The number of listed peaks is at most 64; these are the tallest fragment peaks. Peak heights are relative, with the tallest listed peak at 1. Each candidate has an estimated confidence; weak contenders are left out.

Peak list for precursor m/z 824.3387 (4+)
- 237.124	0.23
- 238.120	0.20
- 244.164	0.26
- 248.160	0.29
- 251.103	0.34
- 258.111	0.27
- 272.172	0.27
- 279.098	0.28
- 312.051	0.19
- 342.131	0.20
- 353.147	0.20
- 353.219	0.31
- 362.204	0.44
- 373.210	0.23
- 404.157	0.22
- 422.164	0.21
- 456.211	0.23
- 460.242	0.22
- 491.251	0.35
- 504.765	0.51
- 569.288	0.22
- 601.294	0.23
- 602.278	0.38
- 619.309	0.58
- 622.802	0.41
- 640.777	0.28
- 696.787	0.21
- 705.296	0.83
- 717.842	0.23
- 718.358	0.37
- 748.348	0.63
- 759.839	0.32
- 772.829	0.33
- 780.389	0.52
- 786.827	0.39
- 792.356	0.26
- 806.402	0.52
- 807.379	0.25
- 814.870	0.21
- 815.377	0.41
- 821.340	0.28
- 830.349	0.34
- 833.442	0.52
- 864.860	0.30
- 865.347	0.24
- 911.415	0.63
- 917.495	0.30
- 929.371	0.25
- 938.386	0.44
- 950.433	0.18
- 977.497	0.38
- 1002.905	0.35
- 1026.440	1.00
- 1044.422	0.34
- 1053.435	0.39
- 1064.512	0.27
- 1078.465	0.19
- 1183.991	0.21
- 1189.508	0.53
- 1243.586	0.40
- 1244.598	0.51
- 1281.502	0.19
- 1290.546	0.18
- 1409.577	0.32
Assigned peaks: 248.160 = y2, 362.204 = y3, 491.251 = y4, 619.309 = y5, 748.348 = y6, 911.415 = y7, 456.211 = y7(2+), 1026.440 = y8, 1189.508 = y9, 1290.546 = y10, 950.433 = b7, 1078.465 = b8, 640.777 = b10(2+), 1409.577 = b11, 705.296 = b11(2+), 786.827 = b12(2+), 830.349 = b13(2+), 938.386 = b15(2+), 1002.905 = b16(2+), 1053.435 = b17(2+), 237.124 = y4-H2O(2+), 601.294 = y5-H2O, 602.278 = y5-NH3, 696.787 = b11-NH3(2+), 821.340 = b13-H2O(2+), 864.860 = b14-H2O(2+), 865.347 = b14-NH3(2+), 929.371 = b15-H2O(2+), 1044.422 = b17-H2O(2+), 251.103 = YS internal, 258.111 = EQ internal, 279.098 = YD internal
Top candidate: KYERDEEQSDEYSSEETYDYEQENTK
Assignment confidence: 0.99
Monoisotopic mass: 3293.3280 Da
Share of listed intensity explained: 55%
Backbone bonds with an ion: 16 of 25
Protein's organism: Caenorhabditis elegans
Observed mass: 3293.326 Da

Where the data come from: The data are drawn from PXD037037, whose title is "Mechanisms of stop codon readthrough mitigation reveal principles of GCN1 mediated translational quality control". The study covers Caenorhabditis elegans and Homo sapiens. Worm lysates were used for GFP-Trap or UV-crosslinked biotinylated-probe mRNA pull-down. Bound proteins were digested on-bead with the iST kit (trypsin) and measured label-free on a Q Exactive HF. Digestion protease: trypsin. Instrument: Q Exactive HF, HCD.